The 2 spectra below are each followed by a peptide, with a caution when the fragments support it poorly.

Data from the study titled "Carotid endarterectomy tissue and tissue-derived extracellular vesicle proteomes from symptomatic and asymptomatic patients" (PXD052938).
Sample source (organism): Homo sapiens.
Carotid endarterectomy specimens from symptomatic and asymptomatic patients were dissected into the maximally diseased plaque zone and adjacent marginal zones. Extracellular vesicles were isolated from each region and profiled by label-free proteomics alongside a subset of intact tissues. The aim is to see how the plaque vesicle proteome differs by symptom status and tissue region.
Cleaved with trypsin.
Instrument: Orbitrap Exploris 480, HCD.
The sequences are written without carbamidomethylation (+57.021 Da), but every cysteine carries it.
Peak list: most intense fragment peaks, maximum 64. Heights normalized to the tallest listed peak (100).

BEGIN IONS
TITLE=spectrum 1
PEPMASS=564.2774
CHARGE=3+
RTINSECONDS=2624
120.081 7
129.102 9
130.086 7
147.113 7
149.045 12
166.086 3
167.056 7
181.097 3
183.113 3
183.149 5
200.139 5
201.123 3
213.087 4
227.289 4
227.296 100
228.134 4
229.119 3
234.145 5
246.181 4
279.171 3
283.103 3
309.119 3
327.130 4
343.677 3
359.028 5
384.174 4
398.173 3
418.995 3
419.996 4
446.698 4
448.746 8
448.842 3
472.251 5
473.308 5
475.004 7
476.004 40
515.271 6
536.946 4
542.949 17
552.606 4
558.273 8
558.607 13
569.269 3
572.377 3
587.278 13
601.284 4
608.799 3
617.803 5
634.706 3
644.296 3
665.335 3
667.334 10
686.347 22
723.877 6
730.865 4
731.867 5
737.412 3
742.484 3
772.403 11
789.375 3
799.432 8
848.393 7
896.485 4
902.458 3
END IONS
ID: ETNLDSLPLVDTHSK with a sodium ion in place of a proton (+21.982 Da) (unlocalised)
Estimated confidence: 0.90
Species: Homo sapiens; Measured neutral mass: 1689.810 Da
Fragment matches:
| m/z | ion |
|---|---|
| 147.11 | y1 +K |
| 234.15 | y2 +S |
| 472.25 | y4 +TH |
| 587.28 | y5 +D |
| 686.35 | y6 +V |
| 343.68 | y6 2+ |
| 799.43 | y7 +L |
| 896.49 | y8 +P |
| 448.75 | y8 2+ |
| 730.87 | y13 2+ |
| 129.10 | y1-H2O |
| 130.09 | y1-NH3 |
| 569.27 | y5-H2O |
| 608.80 | y11-NH3 2+ |
| 665.34 | y12-NH3 2+ |
| 213.09 | b2-H2O |
| 327.13 | b3-H2O |
| 558.27 | prec-H2O 3+ |
| 558.61 | prec-NH3 3+ |

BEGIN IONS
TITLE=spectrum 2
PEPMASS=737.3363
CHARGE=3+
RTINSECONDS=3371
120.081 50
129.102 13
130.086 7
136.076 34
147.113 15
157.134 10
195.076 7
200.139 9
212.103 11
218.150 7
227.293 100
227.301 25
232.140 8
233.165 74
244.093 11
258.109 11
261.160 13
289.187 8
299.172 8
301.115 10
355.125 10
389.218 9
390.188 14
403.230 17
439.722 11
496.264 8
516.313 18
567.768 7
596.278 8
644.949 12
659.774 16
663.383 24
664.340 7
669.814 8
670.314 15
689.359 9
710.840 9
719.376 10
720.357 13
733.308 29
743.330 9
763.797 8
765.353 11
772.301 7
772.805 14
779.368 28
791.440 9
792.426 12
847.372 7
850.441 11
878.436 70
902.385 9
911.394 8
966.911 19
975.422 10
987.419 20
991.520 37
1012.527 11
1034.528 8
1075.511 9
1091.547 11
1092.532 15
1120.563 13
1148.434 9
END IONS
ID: FIQENIFGICPHM[Oxidation]TEDN[Deamidated]K
Estimated confidence: 0.55
Other candidates: FIQENIFGICP[Oxidation]HMTEDN[Deamidated]K - 0.05
Measured neutral mass: 2208.987 Da
Fragment matches, taking the likeliest candidate:
| m/z | ion |
|---|---|
| 147.11 | y1 +K |
| 1148.43 | y9 |
| 659.77 | y11 2+ +GI |
| 733.31 | y12 2+ +F |
| 911.39 | y15 2+ +ENI |
| 975.42 | y16 2+ +Q |
| 261.16 | b2 +FI |
| 389.22 | b3 +Q |
| 129.10 | y1-H2O |
| 130.09 | y1-NH3 |
| 902.39 | y15-H2O 2+ |
| 966.91 | y16-NH3 2+ |
| 233.17 | a2 |
| 120.08 | immonium F |